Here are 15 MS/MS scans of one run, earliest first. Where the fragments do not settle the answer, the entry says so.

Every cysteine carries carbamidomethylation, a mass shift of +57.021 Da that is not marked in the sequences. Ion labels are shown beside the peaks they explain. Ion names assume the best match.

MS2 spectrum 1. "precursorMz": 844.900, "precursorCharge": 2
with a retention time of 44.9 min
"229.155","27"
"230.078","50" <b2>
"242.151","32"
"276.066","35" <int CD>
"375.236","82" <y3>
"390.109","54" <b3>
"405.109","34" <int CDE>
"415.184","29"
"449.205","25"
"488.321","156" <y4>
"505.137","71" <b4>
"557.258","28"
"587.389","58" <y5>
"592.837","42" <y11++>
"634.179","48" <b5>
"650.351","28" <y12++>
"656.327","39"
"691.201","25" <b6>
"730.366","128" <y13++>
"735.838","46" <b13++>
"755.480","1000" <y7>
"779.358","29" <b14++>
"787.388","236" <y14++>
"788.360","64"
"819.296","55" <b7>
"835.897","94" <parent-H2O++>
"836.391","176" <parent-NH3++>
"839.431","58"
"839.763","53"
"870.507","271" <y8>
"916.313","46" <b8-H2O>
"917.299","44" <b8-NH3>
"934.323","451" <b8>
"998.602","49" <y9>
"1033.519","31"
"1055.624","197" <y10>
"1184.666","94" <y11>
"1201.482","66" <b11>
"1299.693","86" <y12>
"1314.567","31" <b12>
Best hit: DNCDEGKDPAVIRSL (99%)
Modified residues: only the fixed ones
From protein: Ganglioside GM2 activator (GM2A, P17900)
Taxon: Homo sapiens
Stretches of unproven order: P9-A10

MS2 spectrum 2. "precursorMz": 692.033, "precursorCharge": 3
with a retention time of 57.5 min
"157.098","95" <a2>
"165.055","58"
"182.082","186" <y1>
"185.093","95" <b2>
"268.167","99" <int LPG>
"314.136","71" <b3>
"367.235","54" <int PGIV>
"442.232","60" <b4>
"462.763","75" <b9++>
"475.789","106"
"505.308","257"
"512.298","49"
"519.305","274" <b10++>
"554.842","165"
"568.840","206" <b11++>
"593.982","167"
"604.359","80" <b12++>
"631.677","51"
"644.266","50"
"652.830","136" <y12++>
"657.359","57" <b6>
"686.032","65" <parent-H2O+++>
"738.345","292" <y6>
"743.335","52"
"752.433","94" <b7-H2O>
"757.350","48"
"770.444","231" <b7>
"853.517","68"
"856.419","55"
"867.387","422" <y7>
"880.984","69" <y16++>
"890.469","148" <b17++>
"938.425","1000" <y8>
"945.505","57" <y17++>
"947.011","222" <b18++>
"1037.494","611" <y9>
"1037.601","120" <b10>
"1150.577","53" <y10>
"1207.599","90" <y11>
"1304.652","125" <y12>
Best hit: SPEKSKLPGIVAEGRDDLY (99%)
Modified residues: none
From protein: Antithrombin-III (SERPINC1, P01008)
Taxon: Homo sapiens
Stretches of unproven order: S1-P2, S5-K6, G14-D17

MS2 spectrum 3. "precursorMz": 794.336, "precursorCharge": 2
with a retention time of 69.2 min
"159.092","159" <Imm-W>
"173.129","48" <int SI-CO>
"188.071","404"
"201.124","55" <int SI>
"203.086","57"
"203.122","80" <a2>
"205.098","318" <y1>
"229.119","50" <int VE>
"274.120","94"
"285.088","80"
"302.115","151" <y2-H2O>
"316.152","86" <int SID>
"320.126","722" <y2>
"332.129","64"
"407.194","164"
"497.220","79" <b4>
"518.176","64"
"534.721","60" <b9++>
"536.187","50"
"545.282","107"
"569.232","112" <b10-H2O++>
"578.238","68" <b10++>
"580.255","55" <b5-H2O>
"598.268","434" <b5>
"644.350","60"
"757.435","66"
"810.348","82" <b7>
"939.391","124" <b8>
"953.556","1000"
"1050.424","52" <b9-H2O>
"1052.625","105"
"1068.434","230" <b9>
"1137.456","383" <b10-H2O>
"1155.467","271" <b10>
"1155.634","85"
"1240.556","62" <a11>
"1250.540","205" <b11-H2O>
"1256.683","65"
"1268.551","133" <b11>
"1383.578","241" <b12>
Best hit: MVEHTPDEESIDW (99%)
Modified residues: none
From protein: Vesicular integral-membrane protein VIP36 (LMAN2, Q12907)
Taxon: Homo sapiens
Stretches of unproven order: M1-H4, P6-D7

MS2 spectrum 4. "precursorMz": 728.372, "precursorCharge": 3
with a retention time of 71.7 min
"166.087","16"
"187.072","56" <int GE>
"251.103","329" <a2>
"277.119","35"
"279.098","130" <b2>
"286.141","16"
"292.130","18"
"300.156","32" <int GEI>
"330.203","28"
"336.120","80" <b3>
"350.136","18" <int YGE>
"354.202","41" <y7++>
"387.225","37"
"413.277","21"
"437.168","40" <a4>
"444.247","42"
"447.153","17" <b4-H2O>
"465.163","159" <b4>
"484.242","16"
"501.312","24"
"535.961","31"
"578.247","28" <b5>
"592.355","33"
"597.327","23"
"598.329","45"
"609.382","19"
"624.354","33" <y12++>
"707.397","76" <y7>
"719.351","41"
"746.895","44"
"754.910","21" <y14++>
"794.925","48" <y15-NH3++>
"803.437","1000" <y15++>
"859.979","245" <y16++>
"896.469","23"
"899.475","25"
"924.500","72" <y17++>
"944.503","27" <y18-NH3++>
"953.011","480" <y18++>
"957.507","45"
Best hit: DYGEIPNFPRSTVPGHAGRL (90%)
Modified residues: none
From protein: Purine nucleoside phosphorylase (PNP, P00491)
Taxon: Homo sapiens
Stretches of unproven order: D1-Y2, N7-F8, P9-V13, P14-L20

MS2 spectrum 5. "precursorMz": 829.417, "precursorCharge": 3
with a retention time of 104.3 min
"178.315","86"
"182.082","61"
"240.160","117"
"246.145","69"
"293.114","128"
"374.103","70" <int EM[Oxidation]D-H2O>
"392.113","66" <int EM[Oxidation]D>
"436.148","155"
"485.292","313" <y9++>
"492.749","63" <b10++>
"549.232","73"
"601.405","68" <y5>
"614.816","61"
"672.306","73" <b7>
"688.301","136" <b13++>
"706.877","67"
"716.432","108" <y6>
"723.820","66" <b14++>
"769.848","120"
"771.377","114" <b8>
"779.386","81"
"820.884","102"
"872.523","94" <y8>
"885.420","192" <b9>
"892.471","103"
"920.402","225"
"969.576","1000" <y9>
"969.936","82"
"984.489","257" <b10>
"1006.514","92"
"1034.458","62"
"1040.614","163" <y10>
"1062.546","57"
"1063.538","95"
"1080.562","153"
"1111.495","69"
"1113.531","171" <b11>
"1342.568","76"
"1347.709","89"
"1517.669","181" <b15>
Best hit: RGQTGGDVNVEM[Oxidation]DAAPGVDLSRIL (90%)
Modified residues: oxidation on M12
From protein: Keratin, type I cytoskeletal 16 (KRT16, P08779)
Taxon: Homo sapiens
Stretches of unproven order: R1-D7, M12-D13, G17-V18, L20-L24

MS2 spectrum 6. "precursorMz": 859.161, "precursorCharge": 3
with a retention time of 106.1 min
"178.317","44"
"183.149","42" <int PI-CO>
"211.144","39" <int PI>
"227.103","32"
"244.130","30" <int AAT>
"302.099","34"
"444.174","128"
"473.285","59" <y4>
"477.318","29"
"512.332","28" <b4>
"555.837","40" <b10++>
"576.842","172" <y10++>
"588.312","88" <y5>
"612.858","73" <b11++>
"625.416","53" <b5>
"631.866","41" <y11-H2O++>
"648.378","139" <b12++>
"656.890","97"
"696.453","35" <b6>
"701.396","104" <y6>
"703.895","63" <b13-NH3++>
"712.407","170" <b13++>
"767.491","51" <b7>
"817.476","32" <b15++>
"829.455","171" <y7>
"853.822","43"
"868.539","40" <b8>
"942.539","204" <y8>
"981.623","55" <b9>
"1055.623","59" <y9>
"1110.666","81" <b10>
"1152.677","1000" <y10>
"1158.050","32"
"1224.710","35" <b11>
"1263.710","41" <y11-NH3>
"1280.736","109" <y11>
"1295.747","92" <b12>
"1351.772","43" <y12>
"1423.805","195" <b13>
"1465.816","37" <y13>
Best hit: RNKIIAATIENAQPILQIDNARL (99%)
Modified residues: none
From protein: Keratin, type I cytoskeletal 16 (KRT16, P08779)
Taxon: Homo sapiens
Stretches of unproven order: R1-I4, N20-L23

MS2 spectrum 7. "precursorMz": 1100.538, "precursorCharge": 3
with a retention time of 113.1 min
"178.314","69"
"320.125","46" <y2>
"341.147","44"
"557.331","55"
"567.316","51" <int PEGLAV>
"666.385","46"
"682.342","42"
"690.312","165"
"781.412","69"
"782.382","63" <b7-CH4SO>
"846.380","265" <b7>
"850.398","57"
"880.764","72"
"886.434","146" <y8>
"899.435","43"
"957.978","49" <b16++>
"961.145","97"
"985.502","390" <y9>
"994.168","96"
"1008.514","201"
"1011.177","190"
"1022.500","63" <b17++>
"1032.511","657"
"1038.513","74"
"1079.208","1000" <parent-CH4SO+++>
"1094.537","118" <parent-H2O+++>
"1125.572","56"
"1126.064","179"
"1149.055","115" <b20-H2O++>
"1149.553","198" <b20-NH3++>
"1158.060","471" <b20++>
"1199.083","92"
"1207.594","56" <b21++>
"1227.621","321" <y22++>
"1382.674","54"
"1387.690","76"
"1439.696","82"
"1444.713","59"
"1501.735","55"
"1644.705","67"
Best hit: IERANM[Oxidation]DGSQRERLIEEGVDVPEGLAVDW (90%)
Modified residues: oxidation on M6
From protein: Pro-epidermal growth factor (EGF, P01133)
Taxon: Homo sapiens
Stretches of unproven order: I1-D7, G8-E16, G18-D20, P22-V27, D28-W29

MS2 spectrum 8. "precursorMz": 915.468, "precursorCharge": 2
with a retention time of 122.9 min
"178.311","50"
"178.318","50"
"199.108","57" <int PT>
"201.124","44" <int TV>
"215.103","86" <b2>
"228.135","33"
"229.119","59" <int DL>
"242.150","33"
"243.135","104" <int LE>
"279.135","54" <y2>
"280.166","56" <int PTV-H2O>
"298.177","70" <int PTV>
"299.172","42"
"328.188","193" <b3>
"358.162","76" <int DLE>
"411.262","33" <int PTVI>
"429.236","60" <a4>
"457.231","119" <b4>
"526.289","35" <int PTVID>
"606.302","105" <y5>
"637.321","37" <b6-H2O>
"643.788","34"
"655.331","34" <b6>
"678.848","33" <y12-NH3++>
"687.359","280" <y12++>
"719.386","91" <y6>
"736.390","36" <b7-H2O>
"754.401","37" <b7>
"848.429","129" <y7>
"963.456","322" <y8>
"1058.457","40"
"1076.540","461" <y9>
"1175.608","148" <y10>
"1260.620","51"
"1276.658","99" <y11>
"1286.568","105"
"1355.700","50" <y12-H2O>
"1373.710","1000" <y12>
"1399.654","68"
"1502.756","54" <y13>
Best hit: VDLEPTVIDEIRNGPY (99%)
Modified residues: none
From protein: Tubulin alpha-4A chain (TUBA4A, P68366)
Taxon: Homo sapiens
Stretches of unproven order: V1-D2, R12-G14, P15-Y16

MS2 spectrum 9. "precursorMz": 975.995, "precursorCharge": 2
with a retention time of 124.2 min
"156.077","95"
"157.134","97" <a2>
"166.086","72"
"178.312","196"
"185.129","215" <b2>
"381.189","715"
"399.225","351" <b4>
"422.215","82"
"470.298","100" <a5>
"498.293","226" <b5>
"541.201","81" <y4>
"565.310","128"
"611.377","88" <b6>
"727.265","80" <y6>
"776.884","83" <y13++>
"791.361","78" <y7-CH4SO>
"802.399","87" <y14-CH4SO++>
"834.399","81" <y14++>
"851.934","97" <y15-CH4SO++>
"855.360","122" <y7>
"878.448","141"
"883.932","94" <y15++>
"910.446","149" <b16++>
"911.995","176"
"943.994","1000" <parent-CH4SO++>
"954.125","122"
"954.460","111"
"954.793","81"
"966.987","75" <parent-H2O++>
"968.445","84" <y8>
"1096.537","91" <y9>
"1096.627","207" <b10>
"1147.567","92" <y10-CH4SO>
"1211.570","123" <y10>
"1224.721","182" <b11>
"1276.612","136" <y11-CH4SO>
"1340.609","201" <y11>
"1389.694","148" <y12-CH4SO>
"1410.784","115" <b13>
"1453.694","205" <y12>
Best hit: ALVDVLEDKLKGEM[Oxidation]M[Oxidation]DL (50%); or ALVDVIEDKLKGEM[Oxidation]M[Oxidation]DL (50%)
The I/L forms fit the peaks equally well.

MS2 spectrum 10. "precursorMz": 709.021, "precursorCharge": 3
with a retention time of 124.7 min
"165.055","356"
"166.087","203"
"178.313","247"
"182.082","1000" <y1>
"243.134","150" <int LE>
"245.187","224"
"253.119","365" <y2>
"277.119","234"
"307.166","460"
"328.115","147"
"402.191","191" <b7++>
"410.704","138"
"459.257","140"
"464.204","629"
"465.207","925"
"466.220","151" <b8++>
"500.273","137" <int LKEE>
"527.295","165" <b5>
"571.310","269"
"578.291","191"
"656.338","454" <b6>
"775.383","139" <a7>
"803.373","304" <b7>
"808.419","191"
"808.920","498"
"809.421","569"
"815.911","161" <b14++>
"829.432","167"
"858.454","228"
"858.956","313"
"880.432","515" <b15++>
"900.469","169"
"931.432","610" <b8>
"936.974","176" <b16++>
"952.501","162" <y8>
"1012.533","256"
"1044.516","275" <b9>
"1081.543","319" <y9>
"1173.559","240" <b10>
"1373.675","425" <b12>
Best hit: ARADLEM[Oxidation]QIESLKEELAY (99%)
Modified residues: oxidation on M7
From protein: Keratin, type I cytoskeletal 14 (KRT14, P02533)
Taxon: Homo sapiens
Stretches of unproven order: A1-L5, S11-L12, K13-E14

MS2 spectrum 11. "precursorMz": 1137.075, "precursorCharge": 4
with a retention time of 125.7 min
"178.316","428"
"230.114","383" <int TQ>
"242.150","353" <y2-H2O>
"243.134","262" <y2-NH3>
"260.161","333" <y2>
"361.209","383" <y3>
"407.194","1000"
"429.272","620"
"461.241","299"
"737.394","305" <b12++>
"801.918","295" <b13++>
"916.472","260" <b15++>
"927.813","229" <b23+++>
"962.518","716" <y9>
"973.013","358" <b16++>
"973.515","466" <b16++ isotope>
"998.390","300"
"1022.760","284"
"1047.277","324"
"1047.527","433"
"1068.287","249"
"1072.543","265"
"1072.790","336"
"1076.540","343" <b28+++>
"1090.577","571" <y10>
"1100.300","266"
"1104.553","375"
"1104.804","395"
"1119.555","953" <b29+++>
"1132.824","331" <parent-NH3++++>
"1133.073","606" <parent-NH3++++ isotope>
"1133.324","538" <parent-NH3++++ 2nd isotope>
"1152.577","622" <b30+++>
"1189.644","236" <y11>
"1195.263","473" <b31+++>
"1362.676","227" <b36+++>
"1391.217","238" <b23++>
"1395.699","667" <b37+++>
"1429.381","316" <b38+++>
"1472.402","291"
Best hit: IAKNRKDIENQYETQITQIEHEVSSSGQEVQSSAKEVTQL (90%)
Modified residues: none
From protein: Keratin, type I cytoskeletal 9 (KRT9, P35527)
Taxon: Homo sapiens
Stretches of unproven order: I1-Y12, T14-Q15, T17-V23, S24-Q28, S32-E36, Q39-L40

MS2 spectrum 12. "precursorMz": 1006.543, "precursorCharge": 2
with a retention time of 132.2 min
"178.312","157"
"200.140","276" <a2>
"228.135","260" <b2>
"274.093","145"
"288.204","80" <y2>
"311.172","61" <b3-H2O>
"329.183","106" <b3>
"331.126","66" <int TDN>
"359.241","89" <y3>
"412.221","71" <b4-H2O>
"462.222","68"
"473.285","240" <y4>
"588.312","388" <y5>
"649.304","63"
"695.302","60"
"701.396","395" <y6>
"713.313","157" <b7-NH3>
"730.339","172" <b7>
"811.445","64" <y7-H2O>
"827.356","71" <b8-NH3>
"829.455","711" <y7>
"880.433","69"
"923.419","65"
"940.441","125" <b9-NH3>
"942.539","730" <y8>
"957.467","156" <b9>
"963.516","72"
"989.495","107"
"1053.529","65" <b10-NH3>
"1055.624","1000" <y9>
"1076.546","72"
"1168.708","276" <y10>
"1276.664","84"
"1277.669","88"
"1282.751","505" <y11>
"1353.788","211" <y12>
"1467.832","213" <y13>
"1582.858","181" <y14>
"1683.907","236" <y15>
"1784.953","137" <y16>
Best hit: NLTTDNANILLQIDNARL (99%)
Modified residues: none
From protein: Keratin, type I cytoskeletal 10 (KRT10, P13645)
Taxon: Homo sapiens
Stretches of unproven order: N1-L2, R17-L18

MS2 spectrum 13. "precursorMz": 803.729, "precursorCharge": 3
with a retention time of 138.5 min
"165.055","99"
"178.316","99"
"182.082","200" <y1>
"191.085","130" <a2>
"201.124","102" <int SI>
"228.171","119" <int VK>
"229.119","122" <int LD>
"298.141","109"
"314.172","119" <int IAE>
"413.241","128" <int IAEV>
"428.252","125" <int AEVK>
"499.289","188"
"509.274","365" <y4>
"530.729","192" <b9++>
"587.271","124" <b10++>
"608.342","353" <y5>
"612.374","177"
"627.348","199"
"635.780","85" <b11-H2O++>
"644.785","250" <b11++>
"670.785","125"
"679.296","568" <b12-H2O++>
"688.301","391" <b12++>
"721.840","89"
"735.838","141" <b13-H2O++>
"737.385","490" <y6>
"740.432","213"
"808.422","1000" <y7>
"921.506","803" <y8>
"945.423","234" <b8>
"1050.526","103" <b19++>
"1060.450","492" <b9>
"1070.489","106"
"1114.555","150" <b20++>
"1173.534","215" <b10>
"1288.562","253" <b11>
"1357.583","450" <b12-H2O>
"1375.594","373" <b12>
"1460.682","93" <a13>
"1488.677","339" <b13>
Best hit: SMDNNRNLDLDSIIAEVKAQY (99%)
Modified residues: none
Stretches of unproven order: S1-L8, K18-A19

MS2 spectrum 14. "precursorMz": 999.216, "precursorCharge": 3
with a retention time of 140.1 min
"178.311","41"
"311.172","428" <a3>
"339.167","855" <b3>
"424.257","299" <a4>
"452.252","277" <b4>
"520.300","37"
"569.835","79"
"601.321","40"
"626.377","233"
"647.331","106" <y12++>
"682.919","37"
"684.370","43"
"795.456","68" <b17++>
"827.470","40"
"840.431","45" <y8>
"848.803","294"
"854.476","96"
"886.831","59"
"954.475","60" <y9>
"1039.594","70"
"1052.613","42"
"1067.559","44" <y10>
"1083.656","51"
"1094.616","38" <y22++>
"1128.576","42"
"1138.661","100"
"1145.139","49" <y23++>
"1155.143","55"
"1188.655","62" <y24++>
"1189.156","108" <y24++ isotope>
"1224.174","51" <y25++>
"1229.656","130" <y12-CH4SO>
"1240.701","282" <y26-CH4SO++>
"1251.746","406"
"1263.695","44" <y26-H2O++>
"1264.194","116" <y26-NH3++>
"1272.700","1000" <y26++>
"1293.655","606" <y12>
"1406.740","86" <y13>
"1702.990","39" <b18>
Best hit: [Gln->pyro-Glu]-QNIIPASTGAAKAVGKVIPELNGKLTGM[Oxidation]AF (90%)
Modified residues: cyclisation to pyroglutamate on the N-terminus and oxidation on M28
From protein: Glyceraldehyde-3-phosphate dehydrogenase (GAPDH, P04406)
Taxon: Homo sapiens
Stretches of unproven order: Q1-I3, G9-V17, P19-E20, G23-F30

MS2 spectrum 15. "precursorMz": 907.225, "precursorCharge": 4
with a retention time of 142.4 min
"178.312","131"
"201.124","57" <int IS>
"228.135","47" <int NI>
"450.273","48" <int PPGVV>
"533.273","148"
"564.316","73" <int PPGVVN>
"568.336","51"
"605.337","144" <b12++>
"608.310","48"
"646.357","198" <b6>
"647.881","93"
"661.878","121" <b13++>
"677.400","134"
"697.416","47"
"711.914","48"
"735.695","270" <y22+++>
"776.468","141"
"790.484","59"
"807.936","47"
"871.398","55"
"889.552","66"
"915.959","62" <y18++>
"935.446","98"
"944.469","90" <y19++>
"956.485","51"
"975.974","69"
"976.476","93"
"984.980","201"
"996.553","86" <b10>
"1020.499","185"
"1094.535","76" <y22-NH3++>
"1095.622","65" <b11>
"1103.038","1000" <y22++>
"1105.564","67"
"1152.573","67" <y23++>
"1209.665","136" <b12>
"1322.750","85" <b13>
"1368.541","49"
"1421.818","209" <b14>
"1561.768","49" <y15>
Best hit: IKEAGFPPGVVNIVPGYGPTAGAAISSHMDIDKVAF (90%)
Modified residues: none
From protein: Aldehyde dehydrogenase 1A1 (ALDH1A1, P00352)
Taxon: Homo sapiens
Stretches of unproven order: I1-F6, P7-V10, P15-Y17, P19-A21, G22-F36

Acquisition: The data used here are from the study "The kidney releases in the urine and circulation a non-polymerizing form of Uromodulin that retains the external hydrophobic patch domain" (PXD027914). organism=Homo sapiens. Recorded for this sample: method: Orbitrap Fusion Lumos, chymotrypsin digest, EThcD. For digestion, chymotrypsin was used. Method used for fragmentation: HCD.